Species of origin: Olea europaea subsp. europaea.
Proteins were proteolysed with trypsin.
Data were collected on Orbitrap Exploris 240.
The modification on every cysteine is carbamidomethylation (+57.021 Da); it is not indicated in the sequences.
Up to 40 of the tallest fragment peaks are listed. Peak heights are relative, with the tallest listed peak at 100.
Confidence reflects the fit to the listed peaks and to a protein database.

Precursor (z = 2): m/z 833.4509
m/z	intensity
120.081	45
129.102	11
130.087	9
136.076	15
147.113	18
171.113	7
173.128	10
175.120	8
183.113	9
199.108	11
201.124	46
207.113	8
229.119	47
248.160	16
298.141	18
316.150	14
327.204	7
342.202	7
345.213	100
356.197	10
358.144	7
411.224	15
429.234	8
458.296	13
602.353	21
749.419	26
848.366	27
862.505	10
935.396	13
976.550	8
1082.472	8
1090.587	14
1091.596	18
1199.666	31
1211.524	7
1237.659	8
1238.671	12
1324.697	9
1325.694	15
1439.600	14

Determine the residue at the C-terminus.
K, lysine.

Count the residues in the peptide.
Peptide length = 15 residues.

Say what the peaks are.
147.113 = y1 +K, 248.160 = y2 +T, 345.213 = y3 +P, 458.296 = y4 +I, 602.353 = y6 +GS, 749.419 = y7 +F, 862.505 = y8 +L, 976.550 = y9 +N, 1090.587 = y10 +N, 1237.659 = y11 +F, 1324.697 = y12 +S, 229.119 = b2 +LD, 342.202 = b3 +L, 429.234 = b4 +S, 129.102 = y1-H2O, 130.087 = y1-NH3, 327.204 = y3-H2O, 411.224 = b4-H2O, 201.124 = a2, 171.113 = internal PT-CO, 199.108 = internal PT, 298.141 = internal DLS-H2O, 316.150 = internal DLS, 120.081 = immonium F, 1091.596 = y10 iso1, 1238.671 = y11 iso1, 1325.694 = y12 iso1

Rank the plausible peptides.
LDLSFNNLFGSIPTK
Conf.: 99%

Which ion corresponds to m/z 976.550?
The signal at m/z 976.550 corresponds to y9, namely the last 9 residues (NLFGSIPTK), charge 1+.

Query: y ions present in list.
y1, y2, y3, y4, y6, y7, y8, y9, y10, y11 and y12.

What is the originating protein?
Somatic embryogenesis receptor kinase 4 (OLEA9_A009224, A0A8S0U0H3), residues 193 to 207.